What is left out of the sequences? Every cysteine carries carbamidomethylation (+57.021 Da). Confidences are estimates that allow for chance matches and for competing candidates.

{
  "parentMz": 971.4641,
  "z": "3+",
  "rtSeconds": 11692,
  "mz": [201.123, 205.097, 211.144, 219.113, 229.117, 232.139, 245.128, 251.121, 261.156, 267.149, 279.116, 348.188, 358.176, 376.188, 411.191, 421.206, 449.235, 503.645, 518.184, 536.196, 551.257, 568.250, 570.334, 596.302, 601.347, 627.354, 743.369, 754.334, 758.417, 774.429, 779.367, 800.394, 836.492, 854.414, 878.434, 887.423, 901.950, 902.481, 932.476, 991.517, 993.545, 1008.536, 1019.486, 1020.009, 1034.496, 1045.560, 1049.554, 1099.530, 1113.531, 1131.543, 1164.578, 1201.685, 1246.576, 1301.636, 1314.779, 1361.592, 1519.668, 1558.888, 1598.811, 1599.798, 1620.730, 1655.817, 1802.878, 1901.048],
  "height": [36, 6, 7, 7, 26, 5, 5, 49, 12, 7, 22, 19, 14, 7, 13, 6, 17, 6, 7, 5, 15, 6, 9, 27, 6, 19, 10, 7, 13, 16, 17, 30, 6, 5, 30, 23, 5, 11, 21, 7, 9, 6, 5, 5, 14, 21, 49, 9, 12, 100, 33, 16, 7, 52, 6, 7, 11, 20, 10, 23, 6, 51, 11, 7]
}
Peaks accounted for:
ion	m/z
a2	201.123
b2	229.117
y2	232.139
a3	348.188
b3-H2O	358.176
b3	376.188
y5	570.334
y6	627.354
b8-H2O	743.369
y7	774.429
y16²⁺	901.950
y8	902.481
y9	1049.554
y10	1164.578
y11	1301.636
y14	1598.811
y15	1655.817
y16	1802.878
Leading candidate: EVFAGSGLDSFFGPSIHDFQFGPQLGR (90%)
PTMs: none
Chemical formula: C135H190N34O39
Precursor mass error: -7.7 ppm
Matched intensity: 36%
Bonds covered: 13 of 26
Protein: Putative dnaj homolog subfamily B member 2, 6, 8 (G4VPH9)
Position in protein: 105-131
Species: Schistosoma mansoni
Precursor neutral mass: 2911.370 Da
Residues the ladder does not order: E1-V2, A4-F11, P14-I16, P23-L25, G26-R27

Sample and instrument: The sample under study is from Schistosoma mansoni. Conditions of this sample: material: male head; time: adult, 45 days after mouse infection; sex: male. Proteolytic enzyme: trypsin.